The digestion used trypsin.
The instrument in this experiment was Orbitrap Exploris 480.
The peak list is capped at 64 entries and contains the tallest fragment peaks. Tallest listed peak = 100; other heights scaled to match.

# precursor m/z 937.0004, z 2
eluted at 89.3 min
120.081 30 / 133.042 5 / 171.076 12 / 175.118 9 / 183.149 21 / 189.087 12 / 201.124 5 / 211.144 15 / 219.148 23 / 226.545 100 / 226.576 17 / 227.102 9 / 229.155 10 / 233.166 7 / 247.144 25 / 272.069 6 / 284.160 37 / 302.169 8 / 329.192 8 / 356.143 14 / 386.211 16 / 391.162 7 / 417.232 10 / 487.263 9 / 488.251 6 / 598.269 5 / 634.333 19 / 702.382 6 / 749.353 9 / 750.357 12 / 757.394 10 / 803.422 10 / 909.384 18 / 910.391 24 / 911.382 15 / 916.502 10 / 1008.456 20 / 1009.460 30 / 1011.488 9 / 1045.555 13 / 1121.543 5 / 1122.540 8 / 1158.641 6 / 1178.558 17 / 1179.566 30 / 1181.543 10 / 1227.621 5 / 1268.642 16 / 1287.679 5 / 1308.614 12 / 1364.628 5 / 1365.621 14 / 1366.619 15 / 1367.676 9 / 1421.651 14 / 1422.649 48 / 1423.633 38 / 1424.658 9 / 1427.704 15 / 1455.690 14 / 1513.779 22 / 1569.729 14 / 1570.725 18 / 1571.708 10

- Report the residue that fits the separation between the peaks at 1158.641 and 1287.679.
  The difference is 129.038, which corresponds to glutamate (E), residue mass 129.043.

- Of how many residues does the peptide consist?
  The peptide is 16 residues long.

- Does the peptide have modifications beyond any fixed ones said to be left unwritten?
  No.

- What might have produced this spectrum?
  FVLPEELELTNAQEIK, probability 99%

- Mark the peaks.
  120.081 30 Imm-F / 133.042 5 n/a / 171.076 12 n/a / 175.118 9 n/a / 183.149 21 n/a / 189.087 12 n/a / 201.124 5 n/a / 211.144 15 n/a / 219.148 23 a2 / 226.545 100 n/a / 226.576 17 n/a / 227.102 9 n/a / 229.155 10 n/a / 233.166 7 n/a / 247.144 25 b2 / 272.069 6 n/a / 284.160 37 n/a / 302.169 8 n/a / 329.192 8 n/a / 356.143 14 n/a / 386.211 16 n/a / 391.162 7 n/a / 417.232 10 n/a / 487.263 9 n/a / 488.251 6 n/a / 598.269 5 n/a / 634.333 19 n/a / 702.382 6 y6 / 749.353 9 n/a / 750.357 12 n/a / 757.394 10 y13 2+ / 803.422 10 y7 / 909.384 18 n/a / 910.391 24 n/a / 911.382 15 n/a / 916.502 10 y8 / 1008.456 20 n/a / 1009.460 30 n/a / 1011.488 9 n/a / 1045.555 13 y9 / 1121.543 5 n/a / 1122.540 8 n/a / 1158.641 6 y10 / 1178.558 17 n/a / 1179.566 30 n/a / 1181.543 10 n/a / 1227.621 5 n/a / 1268.642 16 b11-NH3 / 1287.679 5 y11 / 1308.614 12 n/a / 1364.628 5 n/a / 1365.621 14 n/a / 1366.619 15 n/a / 1367.676 9 n/a / 1421.651 14 n/a / 1422.649 48 n/a / 1423.633 38 n/a / 1424.658 9 n/a / 1427.704 15 n/a / 1455.690 14 n/a / 1513.779 22 y13 / 1569.729 14 n/a / 1570.725 18 n/a / 1571.708 10 n/a
Looks chimeric with: STLFGGEGLVC[Carbamidomethyl]DFTGPGR, 2+, precursor 935.44. Ions: 175.118 is y1; 189.087 is b2; 302.169 is b3; 329.192 is y3; 487.263 is y5; 634.333 is y6; 749.353 is b8; 1008.456 is y9; 1121.543 is y10; 1178.558 is y11; 1364.628 is y13; 1421.651 is y14